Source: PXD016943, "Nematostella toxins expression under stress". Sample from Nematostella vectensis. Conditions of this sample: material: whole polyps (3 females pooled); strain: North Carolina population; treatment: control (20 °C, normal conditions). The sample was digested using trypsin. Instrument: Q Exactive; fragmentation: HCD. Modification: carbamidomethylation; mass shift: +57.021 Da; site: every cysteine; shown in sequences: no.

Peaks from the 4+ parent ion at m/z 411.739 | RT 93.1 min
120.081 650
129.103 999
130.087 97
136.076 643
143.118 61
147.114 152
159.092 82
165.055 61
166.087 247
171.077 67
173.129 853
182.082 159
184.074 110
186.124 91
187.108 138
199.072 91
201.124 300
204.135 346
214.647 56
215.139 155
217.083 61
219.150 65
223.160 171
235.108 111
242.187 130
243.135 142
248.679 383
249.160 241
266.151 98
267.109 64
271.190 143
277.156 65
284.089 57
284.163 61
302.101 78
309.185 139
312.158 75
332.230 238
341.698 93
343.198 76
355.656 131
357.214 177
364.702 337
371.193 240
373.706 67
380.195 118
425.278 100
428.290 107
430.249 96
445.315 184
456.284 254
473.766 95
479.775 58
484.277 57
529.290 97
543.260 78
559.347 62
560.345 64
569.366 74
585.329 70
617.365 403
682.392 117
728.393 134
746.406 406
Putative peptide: IKDVLESLEGDLKGK (0.99)
Mods: none; Matched intensity: 45%; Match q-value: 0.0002
Fragment matches:
120.081 650 ?
129.103 999 y1-H2O
130.087 97 y1-NH3
136.076 643 ?
143.118 61 ?
147.114 152 y1
159.092 82 ?
165.055 61 ?
166.087 247 ?
171.077 67 ?
173.129 853 ?
182.082 159 ?
184.074 110 ?
186.124 91 y2-H2O
187.108 138 y2-NH3
199.072 91 ?
201.124 300 ?
204.135 346 y2
214.647 56 y4-NH3(2+)
215.139 155 ?
217.083 61 ?
219.150 65 ?
223.160 171 y4(2+)
235.108 111 ?
242.187 130 b2
243.135 142 ?
248.679 383 ?
249.160 241 ?
266.151 98 ?
267.109 64 ?
271.190 143 ?
277.156 65 ?
284.089 57 EGD-H2O internal
284.163 61 ?
302.101 78 EGD internal
309.185 139 y6(2+)
312.158 75 ?
332.230 238 y3
341.698 93 ?
343.198 76 KDV internal
355.656 131 ?
357.214 177 b3
364.702 337 y7-H2O(2+)
371.193 240 ?
373.706 67 y7(2+)
380.195 118 ?
425.278 100 ?
428.290 107 y4-NH3
430.249 96 y8(2+)
445.315 184 y4
456.284 254 b4
473.766 95 y9(2+)
479.775 58 ?
484.277 57 ?
529.290 97 ?
543.260 78 ?
559.347 62 ?
560.345 64 y5
569.366 74 b5
585.329 70 ?
617.365 403 y6
682.392 117 ?
728.393 134 y7-H2O
746.406 406 y7